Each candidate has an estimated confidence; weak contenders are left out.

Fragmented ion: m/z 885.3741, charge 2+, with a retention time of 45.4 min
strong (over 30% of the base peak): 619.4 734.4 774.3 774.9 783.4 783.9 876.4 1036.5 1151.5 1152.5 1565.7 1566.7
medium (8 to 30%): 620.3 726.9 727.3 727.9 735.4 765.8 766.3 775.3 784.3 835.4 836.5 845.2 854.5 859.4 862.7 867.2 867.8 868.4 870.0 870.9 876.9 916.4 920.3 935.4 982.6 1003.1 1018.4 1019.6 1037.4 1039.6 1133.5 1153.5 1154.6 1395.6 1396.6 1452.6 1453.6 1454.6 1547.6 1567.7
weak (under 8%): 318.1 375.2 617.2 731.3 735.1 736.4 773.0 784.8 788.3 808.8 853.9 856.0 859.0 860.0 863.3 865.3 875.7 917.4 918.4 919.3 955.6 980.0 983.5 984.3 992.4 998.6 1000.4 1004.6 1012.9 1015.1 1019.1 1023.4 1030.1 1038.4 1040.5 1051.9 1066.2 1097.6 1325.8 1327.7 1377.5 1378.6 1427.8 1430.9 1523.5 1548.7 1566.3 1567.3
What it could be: {"NDGGTGDGGGFTDPFGLW": "99%"}
Mods: none; Molecular formula: C78H104N20O28; Error: +0.4 ppm; Bond coverage: 9 of 17; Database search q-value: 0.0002; Protein: Peptidase S1 and S6, chymotrypsin/Hap (Blon_0102, B7GSQ3); Order taken from the database: N1-D7, P14-F15
Fragment annotation: b13 at 1151.5 | b17 at 1565.7 | y5 at 619.4 | b12 at 1036.5 | y6 at 734.4 | b13 isotope at 1152.5 | precursor-H2O^2 at 876.4 | y7 at 835.4 | b16 at 1452.6 | b15 at 1395.6 | y5 isotope at 620.3 | b11 at 935.4 | b16 isotope at 1453.6 | b12 isotope at 1037.4 | b15 isotope at 1396.6 | b17-H2O at 1547.6 | b13-H2O at 1133.5 | y7 isotope at 836.5 | y8 at 982.6 | b12-H2O at 1018.4 | y9 at 1039.6 | b15-NH3 at 1378.6 | y9 isotope at 1040.5 | b11-NH3 at 918.4 | b10 at 788.3 | y2 at 318.1 | y8 isotope at 983.5 | y3 at 375.2 | b7 at 617.2 | b9 at 731.3 | b15-H2O at 1377.5

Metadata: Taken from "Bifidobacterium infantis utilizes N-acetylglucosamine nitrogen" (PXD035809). The study's record names Bifidobacterium longum subsp. infantis and Bifidobacterium longum subsp. infantis ATCC 15697 = JCM 1222 = DSM 20088. Sample conditions: strain: ATCC 15697 (UMA 272); material: cells; medium: modified MRS with L-cysteine 0.03% only; time: mid-exponential phase. Proteolytic enzyme: trypsin. The peptides were measured on Orbitrap Fusion. Fragments were measured at unit resolution, so match them within 0.5 m/z.